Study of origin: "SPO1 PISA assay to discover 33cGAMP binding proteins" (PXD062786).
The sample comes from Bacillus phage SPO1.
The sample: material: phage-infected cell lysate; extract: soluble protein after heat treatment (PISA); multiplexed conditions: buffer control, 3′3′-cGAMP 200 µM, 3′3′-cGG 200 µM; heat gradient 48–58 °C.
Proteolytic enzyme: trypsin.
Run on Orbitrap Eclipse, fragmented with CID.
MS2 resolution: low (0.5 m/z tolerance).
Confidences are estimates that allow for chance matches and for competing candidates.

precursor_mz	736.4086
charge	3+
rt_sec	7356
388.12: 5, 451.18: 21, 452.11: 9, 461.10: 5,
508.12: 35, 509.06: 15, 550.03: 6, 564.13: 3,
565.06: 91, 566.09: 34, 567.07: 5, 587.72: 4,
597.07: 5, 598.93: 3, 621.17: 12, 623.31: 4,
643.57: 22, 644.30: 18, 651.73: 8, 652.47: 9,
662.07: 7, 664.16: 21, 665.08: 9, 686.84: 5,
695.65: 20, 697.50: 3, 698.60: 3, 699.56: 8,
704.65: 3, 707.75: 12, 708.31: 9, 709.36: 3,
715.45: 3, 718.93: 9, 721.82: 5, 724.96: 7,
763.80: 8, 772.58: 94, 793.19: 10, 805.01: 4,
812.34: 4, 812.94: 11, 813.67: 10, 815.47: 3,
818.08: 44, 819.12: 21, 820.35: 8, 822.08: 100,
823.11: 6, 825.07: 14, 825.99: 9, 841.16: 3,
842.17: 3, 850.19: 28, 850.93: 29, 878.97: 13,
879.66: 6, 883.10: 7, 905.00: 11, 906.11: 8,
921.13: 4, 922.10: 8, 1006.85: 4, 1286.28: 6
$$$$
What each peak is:
  822.08 b13^2
  772.58 b12^2
  565.06 y3
  818.08 b5
  508.12 y2
  566.09 y3 isotope
  850.19 b14^2
  643.57 b10^2
  451.18 y1
  819.12 b5 isotope
  664.16 y4
  695.65 y11^2
  509.06 y2 isotope
  878.97 b15^2
  707.75 b11^2
  812.94 b13-18^2
  905.00 b6
  793.19 y5
  718.93 b4
  665.08 y4 isotope
  651.73 y10^2
  906.11 b6 isotope
  662.07 b3
  1286.28 b10
  461.10 y6^2
  623.31 y9^2
Candidate: (tmtpro)-DLEGVSGPNLQEVGGK(tmtpro)
Confidence: near certain
PTMs: a TMTpro tag on the N-terminus and a TMTpro tag on K16; Calculated monoisotopic mass: 2206.2091 Da; Precursor error: -2.3 ppm; Backbone bonds with an ion: 11 of 15; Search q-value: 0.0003; Measured neutral mass: 2206.204 Da